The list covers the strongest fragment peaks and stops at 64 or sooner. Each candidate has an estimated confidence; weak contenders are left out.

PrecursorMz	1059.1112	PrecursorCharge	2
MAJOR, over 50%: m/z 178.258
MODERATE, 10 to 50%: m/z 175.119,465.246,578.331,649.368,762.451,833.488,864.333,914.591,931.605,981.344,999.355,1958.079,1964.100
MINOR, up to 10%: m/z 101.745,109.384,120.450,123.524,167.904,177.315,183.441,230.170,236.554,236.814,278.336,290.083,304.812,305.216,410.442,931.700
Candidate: (tmtpro)-C(cam)LALATHDNPLK(tmtpro)R (0.99)
Monoisotopic mass: 2116.2072 Da; Precursor mass error: +0.3 ppm; Share of listed intensity explained: 31%; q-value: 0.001; Source protein: Sarcoplasmic/endoplasmic reticulum calcium ATPase 2 (Atp2a2, O55143); Species: Mus musculus
Annotation:
175.119	y1
305.216	whole tag
465.246	b1
578.331	b2
649.368	b3
762.451	b4
833.488	b5
931.605	y5

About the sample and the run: Sampled organism(s): Mus musculus. Recorded for this sample: material: heart. The digestion used trypsin. Spectra were recorded on Orbitrap Fusion Lumos using HCD fragmentation.